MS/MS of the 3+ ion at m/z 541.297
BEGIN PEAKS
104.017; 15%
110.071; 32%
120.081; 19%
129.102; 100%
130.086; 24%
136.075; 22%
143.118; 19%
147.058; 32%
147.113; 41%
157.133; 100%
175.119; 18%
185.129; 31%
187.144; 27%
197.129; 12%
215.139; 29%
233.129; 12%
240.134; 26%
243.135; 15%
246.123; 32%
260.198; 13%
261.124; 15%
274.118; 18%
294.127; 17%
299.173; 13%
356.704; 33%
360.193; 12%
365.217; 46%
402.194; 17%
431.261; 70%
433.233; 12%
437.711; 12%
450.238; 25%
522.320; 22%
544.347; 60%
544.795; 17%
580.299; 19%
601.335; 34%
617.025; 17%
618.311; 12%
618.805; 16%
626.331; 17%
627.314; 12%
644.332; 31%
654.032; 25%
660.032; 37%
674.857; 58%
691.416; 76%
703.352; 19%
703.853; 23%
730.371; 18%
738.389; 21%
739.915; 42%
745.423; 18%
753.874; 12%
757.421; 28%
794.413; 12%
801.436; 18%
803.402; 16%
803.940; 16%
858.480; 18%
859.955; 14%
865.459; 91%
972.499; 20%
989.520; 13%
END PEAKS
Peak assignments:
| m/z | ion |
|---|---|
| 147.11 | y1 +K |
| 431.26 | y4 +GQV |
| 544.35 | y5 +I |
| 691.42 | y6 +F |
| 865.46 | y7 +C(pam) |
| 433.23 | y7²⁺ |
| 129.10 | b2²⁺ +KK |
| 644.33 | b6 |
| 757.42 | b7 +I |
| 738.39 | b13²⁺ |
| 130.09 | y1-NH3 |
| 626.33 | b6-H2O |
| 627.31 | b6-NH3 |
| 299.17 | internal QGI |
| 120.08 | immonium F |
Candidate: KKDSQGIC(pam)FIGQVK
Probability correct: 90%
Other contenders: none
Modifications: propionamide on C8
Formula: C71H120N20O21S
Intensity explained: 35%
Species: Akkermansia muciniphila
Observed mass: 1620.869 Da
Residues whose order the peaks leave open: D3-G6, G11-V13

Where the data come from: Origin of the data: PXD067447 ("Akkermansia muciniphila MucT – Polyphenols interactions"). In terms of species, the sample is from Akkermansia muciniphila ATCC BAA-835. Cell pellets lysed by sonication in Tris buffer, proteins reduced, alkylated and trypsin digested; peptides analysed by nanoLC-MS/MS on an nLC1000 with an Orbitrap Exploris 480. The protease used was trypsin. Instrument: Orbitrap Exploris 480; fragmentation: HCD.